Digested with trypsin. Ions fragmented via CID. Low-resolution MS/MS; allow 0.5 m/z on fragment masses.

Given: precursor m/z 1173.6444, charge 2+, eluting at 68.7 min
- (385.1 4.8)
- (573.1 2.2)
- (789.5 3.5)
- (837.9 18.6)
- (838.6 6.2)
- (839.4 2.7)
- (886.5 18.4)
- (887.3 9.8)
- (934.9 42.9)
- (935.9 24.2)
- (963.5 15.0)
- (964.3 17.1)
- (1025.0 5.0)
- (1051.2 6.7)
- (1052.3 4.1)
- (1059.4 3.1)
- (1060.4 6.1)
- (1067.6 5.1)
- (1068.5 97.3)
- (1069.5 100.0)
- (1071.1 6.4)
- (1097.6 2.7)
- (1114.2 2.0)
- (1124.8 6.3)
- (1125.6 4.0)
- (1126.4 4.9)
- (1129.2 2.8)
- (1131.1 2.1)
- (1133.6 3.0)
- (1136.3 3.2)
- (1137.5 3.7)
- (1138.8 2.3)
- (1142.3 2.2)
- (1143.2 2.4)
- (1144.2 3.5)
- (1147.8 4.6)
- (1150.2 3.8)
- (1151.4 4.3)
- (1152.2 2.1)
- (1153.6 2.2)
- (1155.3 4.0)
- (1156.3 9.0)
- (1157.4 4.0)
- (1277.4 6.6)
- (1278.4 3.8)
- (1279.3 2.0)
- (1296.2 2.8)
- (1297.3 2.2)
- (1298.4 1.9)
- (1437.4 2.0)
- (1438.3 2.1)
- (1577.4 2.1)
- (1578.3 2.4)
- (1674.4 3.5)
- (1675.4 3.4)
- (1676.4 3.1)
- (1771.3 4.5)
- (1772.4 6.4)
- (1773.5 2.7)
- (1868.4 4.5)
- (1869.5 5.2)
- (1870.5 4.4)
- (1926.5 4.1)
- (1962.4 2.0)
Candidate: PIPIGPPPPPSGGLPGTLNSDLPR
Match confidence: probable
Close rivals: none found
Modifications: none | Monoisotopic mass: 2345.2743 Da | Error: -0.0 ppm | Matched intensity: 55% | Bond coverage: 8 of 23 | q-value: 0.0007 | Residues the ladder does not order: P1-I2, P3-G5, S11-L14, P15-D21, L22-R24
Ions assigned: [(385.1, "y3"), (789.5, "y16 2+"), (837.9, "y17 2+"), (886.5, "y18 2+"), (934.9, "y19 2+"), (963.5, "b10"), (1068.5, "y22 2+"), (1069.5, "y10")]